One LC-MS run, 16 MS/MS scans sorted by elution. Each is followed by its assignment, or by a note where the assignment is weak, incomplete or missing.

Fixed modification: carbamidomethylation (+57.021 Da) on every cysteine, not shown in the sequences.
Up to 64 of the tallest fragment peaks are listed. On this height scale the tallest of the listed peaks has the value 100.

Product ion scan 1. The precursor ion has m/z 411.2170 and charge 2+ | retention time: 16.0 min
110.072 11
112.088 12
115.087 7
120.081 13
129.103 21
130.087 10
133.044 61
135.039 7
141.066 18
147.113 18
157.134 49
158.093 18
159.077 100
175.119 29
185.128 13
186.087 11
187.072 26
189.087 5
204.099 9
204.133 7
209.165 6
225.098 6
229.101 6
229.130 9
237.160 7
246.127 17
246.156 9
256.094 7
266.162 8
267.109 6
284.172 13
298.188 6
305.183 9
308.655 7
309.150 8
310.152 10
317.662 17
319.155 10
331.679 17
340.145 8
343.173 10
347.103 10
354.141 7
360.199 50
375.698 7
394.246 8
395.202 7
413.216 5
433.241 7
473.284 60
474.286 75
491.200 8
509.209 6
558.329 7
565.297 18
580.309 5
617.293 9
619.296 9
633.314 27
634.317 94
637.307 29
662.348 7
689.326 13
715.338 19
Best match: ALSHEHK
Est. probability: 80%
Peak labels: 157.134 (a2); 637.307 (y5); 129.103 (y1-H2O); 147.113 (y1); 284.172 (y2); 185.128 (b2); 110.072 (imm. H); 130.087 (y1-NH3); 319.155 (y5 2+); 310.152 (y5-H2O 2+); 619.296 (y5-H2O); 266.162 (y2-H2O); 375.698 (y6 2+); 395.202 (y3-H2O); 413.216 (y3)

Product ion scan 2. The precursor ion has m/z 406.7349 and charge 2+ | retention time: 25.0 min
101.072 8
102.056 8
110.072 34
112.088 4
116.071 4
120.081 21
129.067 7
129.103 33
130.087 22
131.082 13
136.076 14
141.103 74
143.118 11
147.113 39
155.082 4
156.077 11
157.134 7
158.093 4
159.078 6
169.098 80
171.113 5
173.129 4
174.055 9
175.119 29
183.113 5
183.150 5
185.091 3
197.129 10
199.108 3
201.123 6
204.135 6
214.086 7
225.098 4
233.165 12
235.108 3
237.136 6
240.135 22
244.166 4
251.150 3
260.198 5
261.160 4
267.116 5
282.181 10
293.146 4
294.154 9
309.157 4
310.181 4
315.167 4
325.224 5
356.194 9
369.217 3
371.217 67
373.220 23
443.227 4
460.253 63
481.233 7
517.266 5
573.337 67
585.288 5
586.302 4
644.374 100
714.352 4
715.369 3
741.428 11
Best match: APALSPTR
Est. probability: 99%
Formula: C35H61N11O11
Cleavages seen: 6 of 7
Peak labels: 644.374 (y6); 169.098 (b2); 141.103 (a2); 573.337 (y5); 371.217 (y7 2+); 460.253 (y4); 175.119 (y1); 373.220 (y3); 240.135 (b3); 741.428 (y7); 282.181 (internal PAL); 356.194 (y3-NH3); 201.123 (internal LS); 183.113 (internal LS-H2O); 171.113 (internal PT-CO); 112.088 (imm. R-NH3); 158.093 (y1-NH3); 443.227 (y4-NH3); 173.129 (internal LS-CO); 185.091 (internal SP); 199.108 (internal PT); 369.217 (internal PALS)

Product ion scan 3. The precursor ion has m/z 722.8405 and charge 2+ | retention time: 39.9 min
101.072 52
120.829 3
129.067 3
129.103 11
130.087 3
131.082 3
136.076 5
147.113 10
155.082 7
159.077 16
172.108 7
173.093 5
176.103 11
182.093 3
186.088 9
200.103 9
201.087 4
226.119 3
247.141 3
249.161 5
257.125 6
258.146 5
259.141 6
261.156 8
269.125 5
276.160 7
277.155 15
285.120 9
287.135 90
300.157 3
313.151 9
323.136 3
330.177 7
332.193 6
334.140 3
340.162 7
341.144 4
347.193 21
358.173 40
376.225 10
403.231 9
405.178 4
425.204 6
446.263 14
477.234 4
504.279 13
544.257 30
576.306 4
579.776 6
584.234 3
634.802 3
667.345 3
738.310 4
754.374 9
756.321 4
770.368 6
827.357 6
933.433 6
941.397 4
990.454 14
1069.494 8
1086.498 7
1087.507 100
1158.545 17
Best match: no confident match

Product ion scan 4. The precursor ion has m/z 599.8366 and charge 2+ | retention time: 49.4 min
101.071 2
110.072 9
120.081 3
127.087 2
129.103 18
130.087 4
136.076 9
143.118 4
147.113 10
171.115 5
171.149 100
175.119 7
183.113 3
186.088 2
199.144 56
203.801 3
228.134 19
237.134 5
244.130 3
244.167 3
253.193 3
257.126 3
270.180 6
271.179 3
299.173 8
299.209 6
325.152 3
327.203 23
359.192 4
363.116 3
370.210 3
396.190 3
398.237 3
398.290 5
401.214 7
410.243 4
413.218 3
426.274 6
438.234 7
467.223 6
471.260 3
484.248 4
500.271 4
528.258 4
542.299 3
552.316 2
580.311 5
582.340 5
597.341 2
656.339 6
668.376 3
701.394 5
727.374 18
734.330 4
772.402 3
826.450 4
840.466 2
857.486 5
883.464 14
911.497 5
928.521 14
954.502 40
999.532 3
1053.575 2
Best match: KGSQLSPQPQK via the M+1 peak
Est. probability: 35%
Peak labels: 129.103 (y1-H2O); 147.113 (y1); 299.173 (y5 2+); 401.214 (b4); 580.311 (y5-NH3); 130.087 (y1-NH3); 826.450 (b8); 597.341 (y5); 101.071 (imm. Q)

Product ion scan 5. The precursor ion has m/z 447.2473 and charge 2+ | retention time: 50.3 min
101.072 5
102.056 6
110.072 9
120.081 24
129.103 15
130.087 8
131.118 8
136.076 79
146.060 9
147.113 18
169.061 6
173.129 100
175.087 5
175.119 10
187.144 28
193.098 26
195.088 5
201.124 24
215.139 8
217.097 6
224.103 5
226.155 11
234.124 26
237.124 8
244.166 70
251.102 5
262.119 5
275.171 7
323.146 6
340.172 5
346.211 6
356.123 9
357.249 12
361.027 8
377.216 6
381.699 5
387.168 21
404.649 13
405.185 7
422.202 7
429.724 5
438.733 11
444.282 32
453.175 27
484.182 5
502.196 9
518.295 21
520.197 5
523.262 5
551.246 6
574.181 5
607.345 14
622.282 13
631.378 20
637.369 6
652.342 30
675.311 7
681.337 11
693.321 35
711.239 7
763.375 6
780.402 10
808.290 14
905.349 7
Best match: IQSIW(kyn)SR
Est. probability: 35%
Peak labels: 652.342 (y5); 438.733 (precursor-NH3 2+); 175.119 (y1); 780.402 (y6); 763.375 (y6-NH3); 101.072 (imm. Q); 381.699 (y6-H2O 2+)

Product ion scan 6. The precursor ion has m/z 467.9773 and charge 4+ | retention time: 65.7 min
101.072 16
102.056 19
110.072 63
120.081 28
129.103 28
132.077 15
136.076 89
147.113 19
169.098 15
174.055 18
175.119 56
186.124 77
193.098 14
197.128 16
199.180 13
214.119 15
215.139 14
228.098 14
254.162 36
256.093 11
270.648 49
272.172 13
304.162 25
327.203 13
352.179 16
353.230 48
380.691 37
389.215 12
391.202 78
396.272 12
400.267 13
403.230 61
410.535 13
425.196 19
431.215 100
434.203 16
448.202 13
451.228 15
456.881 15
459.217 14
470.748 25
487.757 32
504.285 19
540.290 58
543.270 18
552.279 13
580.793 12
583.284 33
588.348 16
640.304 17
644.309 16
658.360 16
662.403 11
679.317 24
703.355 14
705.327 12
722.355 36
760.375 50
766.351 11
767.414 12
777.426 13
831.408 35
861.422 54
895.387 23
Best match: RPVDDGGS(-h2o)EITGYHVER
Est. probability: 55%
Close rivals: RPVDDGGSE(-h2o)ITGYHVER, probability 20%
Localization is not certain.
Peak labels (best match): 431.215 (y7 2+); 136.076 (imm. Y); 110.072 (imm. H); 403.230 (y3); 540.290 (y4); 175.119 (y1); 861.422 (y7); 760.375 (y6); 270.648 (y4 2+); 353.230 (b3); 380.691 (y6 2+); 254.162 (b2); 583.284 (b5); 487.757 (y8 2+); 304.162 (y2); 679.317 (b7-H2O); 895.387 (b9); 102.056 (imm. E); 543.270 (y9-H2O 2+); 640.304 (b6); 352.179 (y5 2+); 197.128 (internal PV); 451.228 (b4-NH3); 703.355 (y5); 215.139 (internal IT); 552.279 (y9 2+); 448.202 (b9 2+); 410.535 (y11 3+); 256.093 (internal GS(-h2o)E); 766.351 (b8)

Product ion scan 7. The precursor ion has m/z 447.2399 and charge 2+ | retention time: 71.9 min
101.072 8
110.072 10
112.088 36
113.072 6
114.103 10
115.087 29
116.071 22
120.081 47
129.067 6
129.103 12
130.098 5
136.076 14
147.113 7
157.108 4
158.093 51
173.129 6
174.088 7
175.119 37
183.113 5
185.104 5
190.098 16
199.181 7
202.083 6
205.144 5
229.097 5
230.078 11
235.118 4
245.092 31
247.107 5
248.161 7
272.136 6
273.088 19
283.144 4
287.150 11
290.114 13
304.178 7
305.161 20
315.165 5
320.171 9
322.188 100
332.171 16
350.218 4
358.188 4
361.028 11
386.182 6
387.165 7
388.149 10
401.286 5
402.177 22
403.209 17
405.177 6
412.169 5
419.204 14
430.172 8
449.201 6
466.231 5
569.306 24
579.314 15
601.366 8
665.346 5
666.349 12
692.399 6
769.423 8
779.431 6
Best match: NSILW(diox)TK
Est. probability: 40%
Peak labels: 579.314 (y4); 129.103 (y1-H2O); 174.088 (a2); 248.161 (y2); 147.113 (y1); 202.083 (b2); 449.201 (y3-NH3); 779.431 (y6); 692.399 (y5); 466.231 (y3); 315.165 (b3)

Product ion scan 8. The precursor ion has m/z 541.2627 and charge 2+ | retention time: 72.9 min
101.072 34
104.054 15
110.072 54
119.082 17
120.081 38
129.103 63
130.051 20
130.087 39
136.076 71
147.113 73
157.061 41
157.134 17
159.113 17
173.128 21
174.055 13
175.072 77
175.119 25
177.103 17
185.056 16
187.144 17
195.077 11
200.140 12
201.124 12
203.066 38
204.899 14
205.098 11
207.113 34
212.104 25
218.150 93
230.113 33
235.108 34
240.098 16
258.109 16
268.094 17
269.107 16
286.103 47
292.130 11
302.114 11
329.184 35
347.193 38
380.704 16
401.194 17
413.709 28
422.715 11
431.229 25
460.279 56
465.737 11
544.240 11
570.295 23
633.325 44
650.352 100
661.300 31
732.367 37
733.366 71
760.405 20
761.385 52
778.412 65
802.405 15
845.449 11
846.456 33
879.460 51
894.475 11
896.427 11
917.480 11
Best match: DSTQW(kyn)LEAK
Est. probability: 90%
Formula: C46H72N12O18
Cleavages seen: 7 of 8
From protein: Dystrophin (DMD, P11532)
Peak labels: 650.352 (y5); 218.150 (y2); 175.072 (a2); 147.113 (y1); 778.412 (y6); 129.103 (y1-H2O); 460.279 (y4); 761.385 (y6-NH3); 879.460 (y7); 286.103 (b3-H2O); 633.325 (y5-NH3); 130.087 (y1-NH3); 347.193 (y3); 203.066 (b2); 329.184 (y3-H2O); 101.072 (imm. Q); 230.113 (internal TQ); 212.104 (internal TQ-H2O); 431.229 (y7-H2O 2+); 760.405 (y6-H2O); 185.056 (b2-H2O); 380.704 (y6-H2O 2+); 200.140 (y2-H2O); 201.124 (y2-NH3)

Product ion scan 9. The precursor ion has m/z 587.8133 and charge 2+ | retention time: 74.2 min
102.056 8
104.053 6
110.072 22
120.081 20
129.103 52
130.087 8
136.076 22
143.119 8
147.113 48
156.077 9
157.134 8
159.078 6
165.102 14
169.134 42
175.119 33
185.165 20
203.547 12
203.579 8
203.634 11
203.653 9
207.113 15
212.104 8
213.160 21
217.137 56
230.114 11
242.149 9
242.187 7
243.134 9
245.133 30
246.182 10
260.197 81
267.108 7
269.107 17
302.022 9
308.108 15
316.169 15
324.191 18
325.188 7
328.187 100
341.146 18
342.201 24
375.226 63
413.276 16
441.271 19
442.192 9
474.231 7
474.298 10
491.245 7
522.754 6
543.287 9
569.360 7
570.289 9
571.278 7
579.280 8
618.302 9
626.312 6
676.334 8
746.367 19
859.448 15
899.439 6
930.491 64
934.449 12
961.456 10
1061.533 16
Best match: IMAIQNEVEK
Est. probability: 99%
Formula: C50H87N13O17S
Cleavages seen: 7 of 9
From protein: Alpha-actinin-2 (ACTN2, P35609)
Peak labels: 930.491 (y8); 375.226 (y3); 217.137 (a2); 129.103 (y1-H2O); 147.113 (y1); 245.133 (b2); 746.367 (y6); 1061.533 (y9); 316.169 (b3); 859.448 (y7); 618.302 (y5); 102.056 (imm. E); 130.087 (y1-NH3); 104.053 (imm. M); 522.754 (y9-NH3 2+)

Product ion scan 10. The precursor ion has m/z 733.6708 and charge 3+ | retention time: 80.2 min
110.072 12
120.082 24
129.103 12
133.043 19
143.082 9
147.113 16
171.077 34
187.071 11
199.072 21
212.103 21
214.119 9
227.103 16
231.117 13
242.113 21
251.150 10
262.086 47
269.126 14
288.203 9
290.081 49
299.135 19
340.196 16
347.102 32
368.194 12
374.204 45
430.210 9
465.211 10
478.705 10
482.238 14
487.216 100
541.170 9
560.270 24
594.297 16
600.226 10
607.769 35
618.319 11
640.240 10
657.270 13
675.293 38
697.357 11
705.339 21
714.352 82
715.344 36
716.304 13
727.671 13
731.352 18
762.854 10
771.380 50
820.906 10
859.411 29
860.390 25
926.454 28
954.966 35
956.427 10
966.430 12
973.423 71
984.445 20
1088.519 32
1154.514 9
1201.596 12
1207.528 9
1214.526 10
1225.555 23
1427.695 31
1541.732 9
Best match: CEGPNVNPELTQGAHSSCLK via the M+1 peak
Est. probability: 99%
Formula: C89H144N28O33S2
Cleavages seen: 11 of 19
From protein: Coiled-coil domain-containing protein 141 (CCDC141, Q6ZP82)
Peak labels: 714.352 (y13 2+); 771.380 (y14 2+); 290.081 (b2); 262.086 (a2); 954.966 (y18 2+); 1088.519 (y10); 347.102 (b3); 1427.695 (y13); 859.411 (y8); 926.454 (y17 2+); 212.103 (internal PN); 705.339 (y13-H2O 2+); 133.043 (a1); 731.352 (y6); 594.297 (y5); 227.103 (internal PE); 147.113 (y1); 269.126 (internal GPN); 657.270 (b6); 727.671 (precursor-NH3 3+); 129.103 (y1-H2O); 110.072 (imm. H); 1201.596 (y11); 368.194 (internal GPNV); 187.071 (internal EG); 762.854 (y14-NH3 2+); 640.240 (b6-NH3); 820.906 (y15 2+); 541.170 (b5-NH3); 1541.732 (y14); 214.119 (internal NV); 430.210 (y8 2+)

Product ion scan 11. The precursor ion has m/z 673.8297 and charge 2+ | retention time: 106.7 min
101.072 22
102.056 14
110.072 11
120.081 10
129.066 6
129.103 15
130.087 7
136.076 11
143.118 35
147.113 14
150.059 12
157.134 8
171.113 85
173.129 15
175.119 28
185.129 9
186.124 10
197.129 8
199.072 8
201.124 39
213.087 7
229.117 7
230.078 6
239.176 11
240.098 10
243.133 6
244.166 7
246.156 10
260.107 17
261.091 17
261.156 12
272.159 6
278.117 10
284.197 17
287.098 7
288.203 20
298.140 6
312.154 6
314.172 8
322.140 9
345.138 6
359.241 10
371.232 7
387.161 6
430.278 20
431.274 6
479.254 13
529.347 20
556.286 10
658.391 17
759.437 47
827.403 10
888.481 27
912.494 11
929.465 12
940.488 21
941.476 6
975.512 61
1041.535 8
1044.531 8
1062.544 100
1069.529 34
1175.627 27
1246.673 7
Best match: DNGIRPSSLEQM
Est. probability: 80%
Peak labels: 1069.529 (b10); 101.072 (imm. Q); 940.488 (b9); 261.091 (y2-NH3); 260.107 (y2-H2O); 102.056 (imm. E); 150.059 (y1); 912.494 (a9); 278.117 (y2); 556.286 (b5); 827.403 (b8); 1041.535 (a10); 287.098 (b3); 230.078 (b2)

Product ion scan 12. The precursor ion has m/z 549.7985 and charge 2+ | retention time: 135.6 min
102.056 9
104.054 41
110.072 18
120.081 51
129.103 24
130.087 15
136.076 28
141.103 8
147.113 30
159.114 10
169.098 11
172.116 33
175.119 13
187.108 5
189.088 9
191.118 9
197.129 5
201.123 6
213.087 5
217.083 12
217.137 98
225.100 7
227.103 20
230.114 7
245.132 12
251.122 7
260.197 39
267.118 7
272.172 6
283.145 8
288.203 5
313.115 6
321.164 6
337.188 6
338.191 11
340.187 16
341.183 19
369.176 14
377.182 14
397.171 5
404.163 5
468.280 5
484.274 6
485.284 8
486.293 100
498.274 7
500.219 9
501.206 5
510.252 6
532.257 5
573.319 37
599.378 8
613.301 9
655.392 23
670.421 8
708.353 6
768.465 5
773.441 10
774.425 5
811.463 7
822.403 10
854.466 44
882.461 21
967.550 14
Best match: MISD(-h2o)AIPELK
Est. probability: 60%
Close rivals: MIS(-h2o)DAIPELK, probability 25%
Localization is not certain.
From protein: Malate dehydrogenase, mitochondrial (MDH2, P40926)
Peak labels (best match): 486.293 (y4); 217.137 (a2); 854.466 (y8); 104.054 (imm. M); 260.197 (y2); 147.113 (y1); 129.103 (y1-H2O); 227.103 (internal PE); 340.187 (internal IPE); 130.087 (y1-NH3); 967.550 (y9); 369.176 (internal ISD(-h2o)A); 245.132 (b2); 613.301 (b6); 500.219 (b5); 102.056 (imm. E); 599.378 (y5); 670.421 (y6); 201.123 (internal IS); 484.274 (y9 2+); 468.280 (y4-H2O)

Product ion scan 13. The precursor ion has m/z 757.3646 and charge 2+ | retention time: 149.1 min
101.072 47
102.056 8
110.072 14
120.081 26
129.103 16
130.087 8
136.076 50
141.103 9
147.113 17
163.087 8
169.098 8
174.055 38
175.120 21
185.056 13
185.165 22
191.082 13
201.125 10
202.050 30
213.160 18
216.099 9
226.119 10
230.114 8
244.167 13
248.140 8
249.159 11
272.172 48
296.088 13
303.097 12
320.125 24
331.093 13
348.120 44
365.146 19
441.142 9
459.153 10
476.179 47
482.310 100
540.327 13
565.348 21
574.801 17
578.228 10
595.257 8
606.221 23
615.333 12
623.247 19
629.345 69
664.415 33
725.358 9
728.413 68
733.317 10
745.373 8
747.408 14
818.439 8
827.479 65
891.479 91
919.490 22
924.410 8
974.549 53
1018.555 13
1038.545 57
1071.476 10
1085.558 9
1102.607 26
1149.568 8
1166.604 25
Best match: W(diox)EQFYVM(ox)PLPR
Est. probability: 90%
Formula: C71H100N16O19S
Cleavages seen: 8 of 10
From protein: Titin (TTN, Q8WZ42)
Peak labels: 482.310 (y4); 891.479 (y7); 629.345 (y5); 728.413 (y6); 827.479 (y7-CH4SO); 1038.545 (y8); 974.549 (y8-CH4SO); 136.076 (imm. Y); 272.172 (y2); 101.072 (imm. Q); 476.179 (b3); 348.120 (b2); 664.415 (y6-CH4SO); 1102.607 (y9-CH4SO); 120.081 (imm. F); 1166.604 (y9); 320.125 (a2); 606.221 (b4-NH3); 565.348 (y5-CH4SO); 175.120 (y1); 623.247 (b4); 191.082 (a1); 459.153 (b3-NH3); 595.257 (a4); 1149.568 (y9-NH3); 102.056 (imm. E)

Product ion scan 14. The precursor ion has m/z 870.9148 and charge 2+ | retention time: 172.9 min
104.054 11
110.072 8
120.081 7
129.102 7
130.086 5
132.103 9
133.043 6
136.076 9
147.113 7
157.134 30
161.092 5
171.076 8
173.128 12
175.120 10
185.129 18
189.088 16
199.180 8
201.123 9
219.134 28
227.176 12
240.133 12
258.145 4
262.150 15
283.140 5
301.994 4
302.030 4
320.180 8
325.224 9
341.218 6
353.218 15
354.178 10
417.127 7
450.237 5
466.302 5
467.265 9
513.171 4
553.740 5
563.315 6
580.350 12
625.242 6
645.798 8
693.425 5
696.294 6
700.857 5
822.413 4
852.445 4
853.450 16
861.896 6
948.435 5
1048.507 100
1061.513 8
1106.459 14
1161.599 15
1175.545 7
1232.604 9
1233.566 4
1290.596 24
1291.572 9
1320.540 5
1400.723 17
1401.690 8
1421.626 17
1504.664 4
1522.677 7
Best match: AISEELD(-h2o)HALNDMTSI
Est. probability: 15%
Close rivals: AIS(-h2o)EELDHALNDMTSI, probability 10%; AISE(-h2o)ELDHALNDMTSI, probability 5%; AISEE(-h2o)LDHALNDMTSI, probability 5%
Localization is not certain.
Peak labels (best match): 157.134 (a2); 219.134 (y2); 1290.596 (b12); 185.129 (b2); 1421.626 (b13); 104.054 (imm. M); 132.103 (y1); 201.123 (y2-H2O); 320.180 (y3); 110.072 (imm. H); 645.798 (b12 2+); 1061.513 (b10); 1175.545 (b11); 1522.677 (b14); 861.896 (precursor-H2O 2+); 948.435 (b9); 1504.664 (b14-H2O)

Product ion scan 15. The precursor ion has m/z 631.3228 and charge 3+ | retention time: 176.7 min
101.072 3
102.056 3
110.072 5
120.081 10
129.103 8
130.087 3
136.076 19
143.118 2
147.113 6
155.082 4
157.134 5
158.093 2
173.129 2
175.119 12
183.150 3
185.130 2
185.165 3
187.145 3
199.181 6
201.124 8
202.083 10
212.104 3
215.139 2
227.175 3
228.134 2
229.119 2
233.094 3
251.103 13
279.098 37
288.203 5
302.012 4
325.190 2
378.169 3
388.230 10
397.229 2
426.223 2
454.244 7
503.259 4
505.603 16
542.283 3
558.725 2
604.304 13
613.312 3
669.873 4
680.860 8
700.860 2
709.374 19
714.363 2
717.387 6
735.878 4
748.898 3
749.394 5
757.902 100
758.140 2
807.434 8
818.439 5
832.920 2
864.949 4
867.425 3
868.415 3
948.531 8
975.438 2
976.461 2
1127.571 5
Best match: unassigned

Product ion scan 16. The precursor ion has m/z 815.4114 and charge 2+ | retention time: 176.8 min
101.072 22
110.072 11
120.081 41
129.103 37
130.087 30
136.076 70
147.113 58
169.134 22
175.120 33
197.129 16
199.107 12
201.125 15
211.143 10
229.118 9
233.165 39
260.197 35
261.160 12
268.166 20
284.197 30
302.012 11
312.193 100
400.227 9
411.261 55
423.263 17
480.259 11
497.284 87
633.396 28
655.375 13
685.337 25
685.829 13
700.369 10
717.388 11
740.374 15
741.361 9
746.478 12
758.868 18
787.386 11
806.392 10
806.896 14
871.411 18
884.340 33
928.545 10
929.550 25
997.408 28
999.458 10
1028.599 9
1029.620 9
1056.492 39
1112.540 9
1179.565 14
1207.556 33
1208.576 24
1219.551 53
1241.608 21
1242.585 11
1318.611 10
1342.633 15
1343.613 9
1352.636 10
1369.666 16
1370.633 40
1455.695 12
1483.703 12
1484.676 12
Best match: LFQEDNDIPLYLK with a sodium ion in place of a proton (+21.982 Da); the site is not settled
Est. probability: 90%
From protein: Cytochrome c oxidase subunit 7A1, mitochondrial (COX7A1, P24310)
Peak labels: 136.076 (imm. Y); 147.113 (y1); 120.081 (imm. F); 1370.633 (b11); 233.165 (a2); 129.103 (y1-H2O); 260.197 (y2); 884.340 (b7); 1207.556 (b10); 130.087 (y1-NH3); 997.408 (b8); 633.396 (y5); 685.337 (y11 2+); 101.072 (imm. Q); 1241.608 (y10); 758.868 (y12 2+); 423.263 (y3); 1369.666 (y11); 201.125 (internal DI-CO); 1342.633 (a11); 806.896 (precursor-NH3 2+); 1179.565 (a10); 261.160 (b2); 1483.703 (b12); 746.478 (y6); 211.143 (internal IP); 1352.636 (b11-H2O); 806.392 (precursor-H2O 2+); 229.118 (internal DI); 1112.540 (y9)

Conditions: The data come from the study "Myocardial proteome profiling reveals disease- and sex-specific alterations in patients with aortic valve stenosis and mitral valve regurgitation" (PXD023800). Source species: Homo sapiens. SDS lysis, bead homogenisation, SP3 clean-up, trypsin/LysC digestion, StageTips; pooled peptide reference; nanoLC C18 200-min gradient; Q Exactive HF-X Top20 DDA (reference) or Orbitrap Fusion (individual samples); label-free. Experimental condition: run type: pooled QC; method: Q Exactive HF-X, label-free data-dependent acquisition, unfractionated. enzyme=trypsin. Peptide fragmentation: HCD.